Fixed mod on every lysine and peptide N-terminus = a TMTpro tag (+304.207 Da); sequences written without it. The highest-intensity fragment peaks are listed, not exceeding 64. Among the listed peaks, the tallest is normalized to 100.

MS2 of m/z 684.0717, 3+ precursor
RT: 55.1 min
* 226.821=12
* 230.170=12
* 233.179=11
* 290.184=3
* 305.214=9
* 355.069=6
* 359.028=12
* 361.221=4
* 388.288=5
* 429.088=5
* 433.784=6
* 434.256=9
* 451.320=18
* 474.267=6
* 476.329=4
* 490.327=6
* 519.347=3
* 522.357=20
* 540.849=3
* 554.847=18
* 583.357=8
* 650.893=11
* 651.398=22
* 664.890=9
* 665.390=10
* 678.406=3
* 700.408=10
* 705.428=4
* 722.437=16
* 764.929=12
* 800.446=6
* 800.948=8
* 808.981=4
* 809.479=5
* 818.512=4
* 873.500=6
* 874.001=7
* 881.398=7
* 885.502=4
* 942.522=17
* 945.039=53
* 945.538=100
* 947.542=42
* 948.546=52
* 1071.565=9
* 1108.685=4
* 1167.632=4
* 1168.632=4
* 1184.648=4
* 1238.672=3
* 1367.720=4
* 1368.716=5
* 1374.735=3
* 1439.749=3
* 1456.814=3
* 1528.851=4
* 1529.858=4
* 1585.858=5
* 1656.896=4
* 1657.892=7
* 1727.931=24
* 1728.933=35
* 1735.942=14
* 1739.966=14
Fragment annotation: y3 651.398; y2 522.357; b4(2+) 554.847; y1 451.320; y6 942.522; y4 722.437; b8(2+) 764.929; b7(2+) 700.408; b6(2+) isotope 665.390; b6(2+) 664.890; intact tag 305.214; y7 1071.565; b1 434.256; b5(2+) 583.357; b9(2+) isotope 800.948; b2(2+) 433.784; b3(2+) 490.327; b9(2+) 800.446; y9(2+) isotope 809.479; y8 1184.648; y5 885.502; y9(2+) 808.981; b8 isotope 1529.858; y8-17 isotope 1168.632; b8 1528.851; y8-17 1167.632; b4 1108.685
Rank 1: EKLEGYAEAK (almost certain, 99%)
PTMs: only the fixed ones
Molecular formula: C74[13C]21H155N15[15N]6O27
Theoretical neutral mass: 2049.1928 Da
Mass error: +0.2 ppm
Share of listed intensity explained: 33%
Order not shown by the fragments: none

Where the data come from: Enzyme: trypsin. Instrument | Orbitrap Fusion Lumos.